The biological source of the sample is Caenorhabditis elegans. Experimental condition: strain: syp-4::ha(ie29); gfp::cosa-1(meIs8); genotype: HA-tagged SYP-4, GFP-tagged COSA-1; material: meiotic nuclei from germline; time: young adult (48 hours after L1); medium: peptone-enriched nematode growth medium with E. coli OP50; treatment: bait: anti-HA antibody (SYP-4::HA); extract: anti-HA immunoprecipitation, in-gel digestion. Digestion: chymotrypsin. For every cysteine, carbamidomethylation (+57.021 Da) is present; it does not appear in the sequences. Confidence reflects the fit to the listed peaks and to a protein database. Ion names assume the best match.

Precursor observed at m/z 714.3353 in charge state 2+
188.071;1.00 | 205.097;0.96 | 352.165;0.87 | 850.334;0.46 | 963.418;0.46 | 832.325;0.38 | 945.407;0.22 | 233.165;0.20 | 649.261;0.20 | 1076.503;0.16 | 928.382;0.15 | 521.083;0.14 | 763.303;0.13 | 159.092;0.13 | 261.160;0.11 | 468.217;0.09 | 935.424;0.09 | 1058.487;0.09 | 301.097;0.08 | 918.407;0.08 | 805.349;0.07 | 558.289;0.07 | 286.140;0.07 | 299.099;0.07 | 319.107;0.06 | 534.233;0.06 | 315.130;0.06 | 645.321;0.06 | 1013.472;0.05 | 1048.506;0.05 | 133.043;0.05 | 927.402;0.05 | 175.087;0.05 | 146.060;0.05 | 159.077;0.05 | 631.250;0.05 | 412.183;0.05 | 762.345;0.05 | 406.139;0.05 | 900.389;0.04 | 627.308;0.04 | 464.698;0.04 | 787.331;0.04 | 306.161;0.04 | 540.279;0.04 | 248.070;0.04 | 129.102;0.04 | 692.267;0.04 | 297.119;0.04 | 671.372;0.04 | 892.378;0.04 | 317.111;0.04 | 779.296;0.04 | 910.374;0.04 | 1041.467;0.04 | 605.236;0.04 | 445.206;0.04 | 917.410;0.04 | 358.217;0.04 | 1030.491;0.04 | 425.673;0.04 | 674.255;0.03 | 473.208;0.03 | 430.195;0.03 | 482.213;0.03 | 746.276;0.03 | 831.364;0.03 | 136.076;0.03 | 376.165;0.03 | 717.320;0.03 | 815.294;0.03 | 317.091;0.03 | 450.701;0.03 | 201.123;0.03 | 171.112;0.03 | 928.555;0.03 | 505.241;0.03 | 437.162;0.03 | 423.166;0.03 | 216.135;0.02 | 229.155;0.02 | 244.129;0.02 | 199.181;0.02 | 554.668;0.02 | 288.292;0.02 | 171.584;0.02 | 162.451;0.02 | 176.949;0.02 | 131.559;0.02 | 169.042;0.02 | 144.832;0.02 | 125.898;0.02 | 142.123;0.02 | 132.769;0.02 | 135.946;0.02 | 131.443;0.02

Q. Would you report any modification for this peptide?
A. The answer is no.

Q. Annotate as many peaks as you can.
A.
* 205.097 = y1
* 352.165 = y2
* 159.077 = b2
* 319.107 = b3
* 406.139 = b4
* 534.233 = b5
* 649.261 = b6
* 763.303 = b7
* 850.334 = b8
* 425.673 = b8++
* 963.418 = b9
* 482.213 = b9++
* 1076.503 = b10
* 301.097 = b3-H2O
* 631.250 = b6-H2O
* 746.276 = b7-NH3
* 832.325 = b8-H2O
* 945.407 = b9-H2O
* 473.208 = b9-H2O++
* 1058.487 = b10-H2O
* 935.424 = a9
* 1048.506 = a10
* 201.123 = int SI
* 216.135 = int SK
* 233.165 = int IF-CO
* 244.129 = int KD
* 248.070 = int SC
* 261.160 = int IF
* 299.099 = int DNS-H2O
* 317.111 = int DNS
* 376.165 = int CSK
* 430.195 = int DNSI
* 445.206 = int SKDN
* 133.043 = C(cam) immonium
* 159.092 = W immonium

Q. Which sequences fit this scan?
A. ASCSKDNSIIFW
Posterior probability: 0.99

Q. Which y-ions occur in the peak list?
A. y1 and y2.